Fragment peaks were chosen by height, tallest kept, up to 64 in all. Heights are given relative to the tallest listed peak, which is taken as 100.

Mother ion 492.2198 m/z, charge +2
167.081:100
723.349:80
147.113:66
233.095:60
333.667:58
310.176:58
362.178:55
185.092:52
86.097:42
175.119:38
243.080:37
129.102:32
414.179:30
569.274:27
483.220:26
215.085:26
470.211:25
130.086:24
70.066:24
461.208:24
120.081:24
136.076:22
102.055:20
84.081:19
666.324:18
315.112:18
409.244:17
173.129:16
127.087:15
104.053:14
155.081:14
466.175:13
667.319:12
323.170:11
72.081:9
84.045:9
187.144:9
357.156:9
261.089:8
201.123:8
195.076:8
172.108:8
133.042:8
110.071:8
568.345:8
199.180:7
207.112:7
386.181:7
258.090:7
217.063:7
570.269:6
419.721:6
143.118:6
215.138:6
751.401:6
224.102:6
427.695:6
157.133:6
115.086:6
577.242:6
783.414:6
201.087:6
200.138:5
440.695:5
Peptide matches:
  EMGPC(cam)VYK, 0.99
Modified residues: carbamidomethylation on C5 | Theoretical neutral mass: 982.4252 Da | Error: -0.2 ppm | Bond coverage: 7 of 7 | Taxon: Psylliodes chrysocephalus | Precursor neutral mass: 982.425 Da
Fragment annotation: 70.066 (immonium P), 72.081 (immonium V), 84.045 (immonium E-H2O), 84.081 (immonium K-NH3), 102.055 (a1), 104.053 (immonium M), 127.087 (internal GP-CO), 129.102 (y1-H2O), 130.086 (y1-NH3), 133.042 (immonium C(cam)), 136.076 (immonium Y), 147.113 (y1), 155.081 (internal GP), 233.095 (a2), 243.080 (b2-H2O), 258.090 (internal PC(cam)), 261.089 (b2), 310.176 (y2), 315.112 (internal GPC(cam)), 333.667 (y5(2+)), 357.156 (internal PC(cam)V), 362.178 (y6(2+)), 409.244 (y3), 414.179 (internal GPC(cam)V), 427.695 (y7(2+)), 569.274 (y4), 666.324 (y5), 723.349 (y6)

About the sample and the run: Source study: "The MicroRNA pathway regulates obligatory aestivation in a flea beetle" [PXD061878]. Sample organism: Psylliodes chrysocephalus. Experimental condition: material: whole body, adult females (pool of 4). Proteolytic enzyme: trypsin. The spectra come from Q Exactive, and fragmentation was by HCD.